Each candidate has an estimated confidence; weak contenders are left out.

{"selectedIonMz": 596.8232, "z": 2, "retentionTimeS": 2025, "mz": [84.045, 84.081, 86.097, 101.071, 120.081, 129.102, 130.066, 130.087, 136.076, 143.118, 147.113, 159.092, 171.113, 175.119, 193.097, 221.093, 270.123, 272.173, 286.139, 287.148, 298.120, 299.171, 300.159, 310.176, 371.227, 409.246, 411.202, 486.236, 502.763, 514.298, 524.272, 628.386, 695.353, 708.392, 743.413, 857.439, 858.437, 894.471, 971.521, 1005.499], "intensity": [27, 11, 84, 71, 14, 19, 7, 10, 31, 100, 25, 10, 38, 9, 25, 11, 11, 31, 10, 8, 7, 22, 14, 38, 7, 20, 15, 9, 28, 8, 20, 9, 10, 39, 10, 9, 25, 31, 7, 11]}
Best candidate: AVQWLADVYK
Match probability: 99%
Close rivals: nothing close
Elemental formula: C57H85N13O15; Precursor error: +2.5 ppm; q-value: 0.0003; Order taken from the database: A1-V2, L5-A6
Fragment annotation: 147.113: y1 +K; 310.176: y2 +Y; 409.246: y3 +V; 524.272: y4 +D; 708.392: y6 +LA; 894.471: y7 +W; 171.113: b2 +AV; 299.171: b3 +Q; 129.102: y1-H2O; 130.087: y1-NH3; 1005.499: y8-NH3; 502.763: y8-H2O 2+; 143.118: a2; 286.139: int. ADV; 486.236: int. WLAD; 84.045: imm. Q-NH3; 84.081: imm. K-NH3; 86.097: imm. L/I; 101.071: imm. Q; 136.076: imm. Y; 159.092: imm. W

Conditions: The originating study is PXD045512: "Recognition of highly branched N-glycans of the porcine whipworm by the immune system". Species: Trichuris suis. SDS-PAGE band excised, reduced, alkylated, in-gel trypsin digestion; nano-LC on Acclaim PepMap C18 (25 cm) with acetonitrile/formic acid gradient; Q Exactive HF Orbitrap, positive mode, top-10 HCD data-dependent acquisition. Proteins were proteolysed with trypsin.